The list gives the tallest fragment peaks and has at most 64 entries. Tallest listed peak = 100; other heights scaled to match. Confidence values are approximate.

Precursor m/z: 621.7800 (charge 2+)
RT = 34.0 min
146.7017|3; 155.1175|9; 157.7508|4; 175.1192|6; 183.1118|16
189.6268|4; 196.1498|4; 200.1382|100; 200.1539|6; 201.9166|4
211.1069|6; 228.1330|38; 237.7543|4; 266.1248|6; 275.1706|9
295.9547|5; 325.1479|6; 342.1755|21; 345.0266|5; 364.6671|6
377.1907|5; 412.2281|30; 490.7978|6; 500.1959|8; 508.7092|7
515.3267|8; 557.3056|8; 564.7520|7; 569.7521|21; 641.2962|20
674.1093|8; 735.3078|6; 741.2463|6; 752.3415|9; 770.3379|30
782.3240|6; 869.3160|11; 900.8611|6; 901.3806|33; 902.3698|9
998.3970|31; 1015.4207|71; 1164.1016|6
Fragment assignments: 275.1706 = y(2) +QK, 412.2281 = y(3) +H, 641.2962 = y(5) +ND, 770.3379 = y(6) +E, 901.3806 = y(7) +M, 1015.4207 = y(8) +N, 564.7520 = y(9)^2 +L, 228.1330 = b(2) +NL, 342.1755 = b(3) +N, 998.3970 = y(8)-17, 211.1069 = b(2)-17, 325.1479 = b(3)-17, 200.1382 = a(2), 266.1248 = int(HQ)
Peptide: NLNMENDHQK - 0.99
Molecular formula: C49H79N17O19S; Calculated monoisotopic mass: 1241.5459 Da; From protein: Protein BEX1 (Bex1, Q3MKQ2); Residues: 10-19; Residues whose order the peaks leave open: N6-D7, Q9-K10

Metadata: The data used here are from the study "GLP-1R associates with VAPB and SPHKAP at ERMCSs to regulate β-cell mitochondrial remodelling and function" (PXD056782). The sample derives from Rattus norvegicus. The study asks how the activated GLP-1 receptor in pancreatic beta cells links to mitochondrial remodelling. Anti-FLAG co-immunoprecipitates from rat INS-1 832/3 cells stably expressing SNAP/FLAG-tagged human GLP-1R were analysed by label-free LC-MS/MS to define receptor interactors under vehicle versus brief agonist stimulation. Experimental condition: material: beta cell line (insulinoma cells); extract: anti-FLAG co-immunoprecipitate, on-bead tryptic digest. Proteins were cut into peptides with trypsin. MS instrument: Q Exactive | fragmentation: HCD.